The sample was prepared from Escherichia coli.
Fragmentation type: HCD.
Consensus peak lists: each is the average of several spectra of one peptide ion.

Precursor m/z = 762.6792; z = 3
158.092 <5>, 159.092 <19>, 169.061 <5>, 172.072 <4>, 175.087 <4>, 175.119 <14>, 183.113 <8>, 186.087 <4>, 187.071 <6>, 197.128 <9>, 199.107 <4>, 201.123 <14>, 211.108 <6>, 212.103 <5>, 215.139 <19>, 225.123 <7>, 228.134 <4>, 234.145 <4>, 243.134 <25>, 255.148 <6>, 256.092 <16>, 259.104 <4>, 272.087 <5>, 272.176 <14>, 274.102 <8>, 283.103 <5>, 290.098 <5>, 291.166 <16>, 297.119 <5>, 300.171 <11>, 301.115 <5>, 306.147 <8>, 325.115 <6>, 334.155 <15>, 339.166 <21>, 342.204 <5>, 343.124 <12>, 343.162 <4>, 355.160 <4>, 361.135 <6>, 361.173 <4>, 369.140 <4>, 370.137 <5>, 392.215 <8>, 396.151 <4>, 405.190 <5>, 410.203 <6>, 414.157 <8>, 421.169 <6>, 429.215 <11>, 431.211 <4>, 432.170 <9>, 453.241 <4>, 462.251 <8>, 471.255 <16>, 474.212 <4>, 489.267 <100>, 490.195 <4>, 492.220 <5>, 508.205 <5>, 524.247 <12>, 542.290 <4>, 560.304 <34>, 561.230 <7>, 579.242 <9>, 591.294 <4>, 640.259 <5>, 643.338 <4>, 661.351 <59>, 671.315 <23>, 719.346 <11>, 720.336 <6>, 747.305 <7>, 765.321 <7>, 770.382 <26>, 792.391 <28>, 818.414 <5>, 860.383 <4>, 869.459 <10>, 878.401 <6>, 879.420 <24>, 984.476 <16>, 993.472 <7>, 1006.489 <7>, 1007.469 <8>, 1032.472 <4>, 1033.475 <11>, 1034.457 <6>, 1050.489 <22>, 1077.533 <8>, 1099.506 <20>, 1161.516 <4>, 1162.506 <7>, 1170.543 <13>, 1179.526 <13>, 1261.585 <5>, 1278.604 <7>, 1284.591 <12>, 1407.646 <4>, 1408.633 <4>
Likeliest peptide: ASDSAFWLEVEGN[Deamidated]SMTAPTGSK [99%]
Modifications: deamidation on N13; Chemical formula: C98H148N24O37S; Matched intensity: 59%; Backbone bonds with an ion: 14 of 21
Peak labels: 159.09: immonium W, 169.06: int EG-H2O, 187.07: int EG, 199.11: int PT, 215.14: int LE-CO, 225.12: int LE-H2O, 234.15: y2, 243.13: int LE, 256.09: b3-H2O, 272.09: int SDS-H2O, 272.18: int WL-CO, 274.10: b3, 290.10: int SDS, 291.17: y3, 300.17: int WL, 306.15: int SAF, 334.16: int FW, 342.20: int LEV, 343.12: b4-H2O, 343.16: int PTGS, 361.14: b4, 392.22: y4, 405.19: int AFW, 414.16: b5-H2O, 421.17: int DSAF, 429.22: int WLE, 431.21: y9-H2O 2+, 432.17: b5, 471.26: y5-H2O, 489.27: y5, 492.22: int SAFW, 542.29: y6-H2O, 560.30: y6, 561.23: b6-H2O, 579.24: b6, 643.34: y7-H2O, 661.35: y7, 747.31: b7-H2O, 765.32: b7, 792.39: y8, 860.38: b8-H2O, 878.40: b8, 879.42: y9, 1033.48: y11-H2O, 1034.46: y11-NH3, 1162.51: y12-H2O, 1261.59: y13-H2O, 1408.63: y14